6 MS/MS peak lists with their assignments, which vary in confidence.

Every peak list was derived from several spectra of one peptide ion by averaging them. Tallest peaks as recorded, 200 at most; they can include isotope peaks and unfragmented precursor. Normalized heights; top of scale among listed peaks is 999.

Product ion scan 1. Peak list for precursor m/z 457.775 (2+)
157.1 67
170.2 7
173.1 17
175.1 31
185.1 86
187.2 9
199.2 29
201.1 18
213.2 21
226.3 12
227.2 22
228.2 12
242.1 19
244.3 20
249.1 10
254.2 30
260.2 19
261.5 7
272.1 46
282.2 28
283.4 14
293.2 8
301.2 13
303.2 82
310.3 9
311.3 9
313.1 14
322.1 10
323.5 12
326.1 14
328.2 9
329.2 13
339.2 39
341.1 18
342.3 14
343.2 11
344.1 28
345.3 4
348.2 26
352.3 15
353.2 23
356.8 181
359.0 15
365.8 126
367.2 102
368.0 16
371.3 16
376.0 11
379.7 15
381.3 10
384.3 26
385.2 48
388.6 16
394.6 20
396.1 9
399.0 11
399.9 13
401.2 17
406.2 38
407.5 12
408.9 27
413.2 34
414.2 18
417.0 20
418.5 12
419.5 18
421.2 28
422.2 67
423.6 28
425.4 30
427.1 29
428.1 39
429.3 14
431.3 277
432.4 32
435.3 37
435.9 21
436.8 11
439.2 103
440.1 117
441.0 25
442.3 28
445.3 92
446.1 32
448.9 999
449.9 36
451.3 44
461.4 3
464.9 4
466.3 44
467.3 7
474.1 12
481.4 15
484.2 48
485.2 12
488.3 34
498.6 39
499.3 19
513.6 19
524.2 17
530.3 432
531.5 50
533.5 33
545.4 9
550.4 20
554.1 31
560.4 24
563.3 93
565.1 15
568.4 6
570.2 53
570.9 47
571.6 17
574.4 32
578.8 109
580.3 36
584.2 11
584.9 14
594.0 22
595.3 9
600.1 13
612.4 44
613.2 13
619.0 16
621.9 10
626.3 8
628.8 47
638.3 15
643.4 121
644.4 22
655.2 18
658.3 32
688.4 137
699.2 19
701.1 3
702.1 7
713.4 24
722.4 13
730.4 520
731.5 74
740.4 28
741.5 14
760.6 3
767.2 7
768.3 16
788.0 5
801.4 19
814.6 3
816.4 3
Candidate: ALSIVQQR
Estimated probability: 99%
Chemical formula: C39H71N13O12 | Monoisotopic mass: 913.5345 Da | Taxon: Schizosaccharomyces pombe
Explained peaks: y_1 = 175.1; y_2 = 303.2; y_3 = 431.3; y_4 = 530.3; y_5 = 643.4; y_6 = 730.4; y_6^2+ = 365.8; b_2 = 185.1; b_3 = 272.1; b_4 = 385.2; b_6 = 612.4; b_7 = 740.4; y_6-NH3 = 713.4; y_6-H2O^2+ = 356.8; b_3-H2O = 254.2; b_4-H2O = 367.2; b_5-H2O = 466.3; prec-H2O^2+ = 448.9; y_3 13C = 432.4; b_5-H2O 13C = 467.3; y_5 13C = 644.4; y_6 13C = 731.5; b_7 13C = 741.5

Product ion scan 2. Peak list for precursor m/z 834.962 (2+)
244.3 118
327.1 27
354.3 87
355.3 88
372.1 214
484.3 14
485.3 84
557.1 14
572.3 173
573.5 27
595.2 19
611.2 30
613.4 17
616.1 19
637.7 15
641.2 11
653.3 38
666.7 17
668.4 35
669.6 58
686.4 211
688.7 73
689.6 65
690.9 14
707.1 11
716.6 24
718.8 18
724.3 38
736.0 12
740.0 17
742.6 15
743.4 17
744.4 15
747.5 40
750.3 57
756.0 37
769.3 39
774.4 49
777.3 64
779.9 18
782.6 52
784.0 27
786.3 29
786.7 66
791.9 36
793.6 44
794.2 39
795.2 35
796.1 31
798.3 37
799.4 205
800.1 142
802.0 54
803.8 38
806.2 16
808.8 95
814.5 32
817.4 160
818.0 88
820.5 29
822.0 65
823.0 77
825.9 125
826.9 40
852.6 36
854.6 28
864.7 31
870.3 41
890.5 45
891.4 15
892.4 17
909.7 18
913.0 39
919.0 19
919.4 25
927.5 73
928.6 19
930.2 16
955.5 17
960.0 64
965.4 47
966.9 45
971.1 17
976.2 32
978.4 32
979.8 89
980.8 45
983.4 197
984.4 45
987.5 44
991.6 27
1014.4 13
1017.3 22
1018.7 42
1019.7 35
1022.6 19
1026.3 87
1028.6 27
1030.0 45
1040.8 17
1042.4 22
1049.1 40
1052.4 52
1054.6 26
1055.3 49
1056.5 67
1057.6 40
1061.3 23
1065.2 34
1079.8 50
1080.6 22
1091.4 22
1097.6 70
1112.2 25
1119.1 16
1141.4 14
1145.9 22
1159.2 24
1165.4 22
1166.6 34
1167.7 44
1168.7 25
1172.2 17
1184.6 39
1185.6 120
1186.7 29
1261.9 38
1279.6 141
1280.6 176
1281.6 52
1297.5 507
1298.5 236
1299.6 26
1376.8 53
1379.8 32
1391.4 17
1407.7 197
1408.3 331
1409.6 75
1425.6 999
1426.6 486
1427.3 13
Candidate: GLSIIEEQLNSLQPK
Estimated probability: 99%
Chemical formula: C73H125N19O25 | Monoisotopic mass: 1667.9094 Da | Taxon: Schizosaccharomyces pombe
Explained peaks: y_2 = 244.3; y_3 = 372.1; y_4 = 485.3; y_5 = 572.3; y_6 = 686.4; y_7 = 799.4; y_8 = 927.5; y_9 = 1056.5; y_10 = 1185.6; b_8 = 870.3; b_9 = 983.4; b_10 = 1097.6; b_11 = 1184.6; b_12 = 1297.5; b_13 = 1425.6; y_3-H2O = 354.3; y_6-H2O = 668.4; b_7-H2O = 724.3; b_9-H2O = 965.4; b_11-H2O = 1166.6; b_12-H2O = 1279.6; b_13-H2O = 1407.7; b_12-NH3 or y_11-H2O = 1280.6; prec-H2O^2+ = 825.9; y_8 13C = 928.6; b_9 13C = 984.4; y_9 13C = 1057.6; y_10 13C = 1186.7; b_13 13C = 1426.6

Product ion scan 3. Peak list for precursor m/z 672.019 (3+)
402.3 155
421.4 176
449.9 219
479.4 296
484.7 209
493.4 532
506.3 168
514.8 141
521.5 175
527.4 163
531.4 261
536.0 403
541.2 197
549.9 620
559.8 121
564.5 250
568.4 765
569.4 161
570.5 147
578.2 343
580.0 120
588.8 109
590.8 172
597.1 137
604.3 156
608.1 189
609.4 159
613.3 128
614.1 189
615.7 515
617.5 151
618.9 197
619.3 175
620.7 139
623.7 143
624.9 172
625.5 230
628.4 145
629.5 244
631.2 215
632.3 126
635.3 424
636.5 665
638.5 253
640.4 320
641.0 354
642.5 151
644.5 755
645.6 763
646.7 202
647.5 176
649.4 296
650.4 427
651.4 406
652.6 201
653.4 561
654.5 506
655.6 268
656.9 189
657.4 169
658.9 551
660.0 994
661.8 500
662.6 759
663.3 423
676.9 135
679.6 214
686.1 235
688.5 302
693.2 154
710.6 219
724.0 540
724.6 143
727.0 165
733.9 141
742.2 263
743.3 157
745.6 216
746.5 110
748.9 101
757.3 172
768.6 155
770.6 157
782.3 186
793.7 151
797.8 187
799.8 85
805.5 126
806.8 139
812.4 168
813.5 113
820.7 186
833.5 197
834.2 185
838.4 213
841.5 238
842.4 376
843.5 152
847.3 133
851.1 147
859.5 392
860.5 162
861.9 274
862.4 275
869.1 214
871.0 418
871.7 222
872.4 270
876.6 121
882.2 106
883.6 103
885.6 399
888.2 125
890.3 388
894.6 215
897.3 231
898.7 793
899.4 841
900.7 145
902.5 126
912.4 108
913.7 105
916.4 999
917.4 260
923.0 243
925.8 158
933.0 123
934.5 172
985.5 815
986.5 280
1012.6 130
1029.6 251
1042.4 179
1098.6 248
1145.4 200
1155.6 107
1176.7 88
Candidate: IC(+57.02)LDHQAFLGNTLEAIAK
Estimated probability: 99%
Chemical formula: C89H144N24O27S | Monoisotopic mass: 2013.0353 Da | Taxon: Schizosaccharomyces pombe
Explained peaks: y_4 = 402.3; y_5 = 531.4; y_6 = 644.5; y_7 = 745.6; y_8 = 859.5; y_9 = 916.4; y_10 = 1029.6; y_11 = 1176.7; y_13^2+ = 688.5; y_16^2+ = 871.0; b_7 = 838.4; b_8 = 985.5; b_8^2+ = 493.4; b_9 = 1098.6; b_9^2+ = 549.9; b_10 = 1155.6; b_10^2+ = 578.2; b_11^2+ = 635.3; b_12^2+ = 686.1; b_15^2+ = 842.4; b_16^2+ = 899.4; b_17^2+ = 934.5; y_7 13C = 746.5; y_8 13C = 860.5; y_9 13C = 917.4; b_8 13C = 986.5

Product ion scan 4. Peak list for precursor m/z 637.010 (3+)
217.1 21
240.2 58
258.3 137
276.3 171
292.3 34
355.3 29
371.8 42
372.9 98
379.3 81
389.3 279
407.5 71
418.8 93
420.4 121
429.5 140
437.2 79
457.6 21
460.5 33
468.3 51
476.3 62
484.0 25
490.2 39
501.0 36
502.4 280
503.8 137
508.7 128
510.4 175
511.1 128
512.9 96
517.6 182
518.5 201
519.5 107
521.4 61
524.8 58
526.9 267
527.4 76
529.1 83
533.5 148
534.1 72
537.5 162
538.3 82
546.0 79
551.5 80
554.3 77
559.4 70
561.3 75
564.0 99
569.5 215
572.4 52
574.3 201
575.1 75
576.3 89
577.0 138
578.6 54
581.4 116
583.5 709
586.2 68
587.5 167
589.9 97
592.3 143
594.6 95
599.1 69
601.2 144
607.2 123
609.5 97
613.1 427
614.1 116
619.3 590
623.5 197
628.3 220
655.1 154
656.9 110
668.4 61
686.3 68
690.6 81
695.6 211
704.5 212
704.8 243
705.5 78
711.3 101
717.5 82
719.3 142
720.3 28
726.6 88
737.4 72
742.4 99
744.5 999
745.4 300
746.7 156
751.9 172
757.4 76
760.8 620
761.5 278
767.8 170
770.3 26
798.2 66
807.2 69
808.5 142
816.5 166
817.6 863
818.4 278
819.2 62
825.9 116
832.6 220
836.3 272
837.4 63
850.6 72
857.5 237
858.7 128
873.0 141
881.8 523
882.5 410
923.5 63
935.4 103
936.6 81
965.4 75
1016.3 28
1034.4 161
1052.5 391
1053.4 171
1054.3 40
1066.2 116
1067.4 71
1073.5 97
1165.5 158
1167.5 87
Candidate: EIEHEVVSEILELIEK
Estimated probability: 99%
Chemical formula: C85H141N19O30 | Monoisotopic mass: 1908.0092 Da | Taxon: Schizosaccharomyces pombe
Explained peaks: y_2 = 276.3; y_3 = 389.3; y_4 = 502.4; y_6 = 744.5; y_6^2+ = 372.9; y_7 = 857.5; y_9^2+ = 537.5; b_6 = 737.4; b_7^2+ = 418.8; b_8 = 923.5; b_9 = 1052.5; b_9^2+ = 526.9; b_10 = 1165.5; b_10^2+ = 583.5; b_12^2+ = 704.5; b_13^2+ = 760.8; b_14^2+ = 817.6; b_15^2+ or y_15-H2O^2+ = 881.8; y_6 13C = 745.4; b_9 13C = 1053.4

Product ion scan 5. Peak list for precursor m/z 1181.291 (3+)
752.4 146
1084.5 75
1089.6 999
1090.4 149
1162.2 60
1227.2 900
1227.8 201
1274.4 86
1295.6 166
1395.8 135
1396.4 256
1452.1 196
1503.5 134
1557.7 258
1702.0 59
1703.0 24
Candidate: GEEIPLISLNLPVQGPPTEELIIPPEEM(+15.99)LETK
Estimated probability: 60%
Explained peaks: y_9 = 1089.6; y_13 = 1557.7; y_19^2+ = 1084.5; y_23^2+ = 1295.6; y_25^2+ = 1395.8; y_26^2+ = 1452.1; b_7 = 752.4; b_14 = 1503.5; b_23^2+ = 1227.2; y_9 13C = 1090.4

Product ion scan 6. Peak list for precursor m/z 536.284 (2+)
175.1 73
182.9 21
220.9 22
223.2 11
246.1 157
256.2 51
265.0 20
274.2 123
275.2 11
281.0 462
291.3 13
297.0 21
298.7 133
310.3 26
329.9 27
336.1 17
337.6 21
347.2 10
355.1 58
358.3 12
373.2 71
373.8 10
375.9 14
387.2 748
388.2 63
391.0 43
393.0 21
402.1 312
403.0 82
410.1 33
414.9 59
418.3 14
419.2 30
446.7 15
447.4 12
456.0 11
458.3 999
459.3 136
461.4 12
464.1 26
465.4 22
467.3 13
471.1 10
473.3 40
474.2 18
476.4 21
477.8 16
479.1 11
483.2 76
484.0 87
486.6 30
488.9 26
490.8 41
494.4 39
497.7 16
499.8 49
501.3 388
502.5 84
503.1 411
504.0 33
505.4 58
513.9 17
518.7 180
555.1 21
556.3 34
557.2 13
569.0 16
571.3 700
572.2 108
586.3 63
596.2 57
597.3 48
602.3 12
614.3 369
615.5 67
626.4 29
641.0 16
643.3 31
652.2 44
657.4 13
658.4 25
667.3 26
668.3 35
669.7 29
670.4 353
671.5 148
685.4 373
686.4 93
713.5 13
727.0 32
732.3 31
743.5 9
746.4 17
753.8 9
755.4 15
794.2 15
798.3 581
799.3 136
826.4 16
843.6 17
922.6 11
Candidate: C(+57.02)LQVLAPDR
Estimated probability: 99%
Chemical formula: C45H78N14O14S | Monoisotopic mass: 1070.5543 Da | Taxon: Schizosaccharomyces pombe
Explained peaks: y_1 = 175.1; y_3 = 387.2; y_4 = 458.3; y_5 = 571.3; y_6 = 670.4; y_7 = 798.3; b_2 = 274.2; b_3 = 402.1; b_4 = 501.3; b_5 = 614.3; b_6 = 685.4; b_2-H2O = 256.2; b_4-H2O = 483.2; b_6-H2O = 667.3; b_6-NH3 = 668.3; a_2 = 246.1; a_4 = 473.3; a_5 = 586.3; y_3 13C = 388.2; b_3 13C = 403.0; y_4 13C = 459.3; y_5 13C = 572.2; y_6 13C = 671.5; b_6 13C = 686.4; y_7 13C = 799.3

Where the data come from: Organism(s): Schizosaccharomyces pombe. Fragmentation was done with CID. The fragment scans are low resolution (about ±0.5 m/z).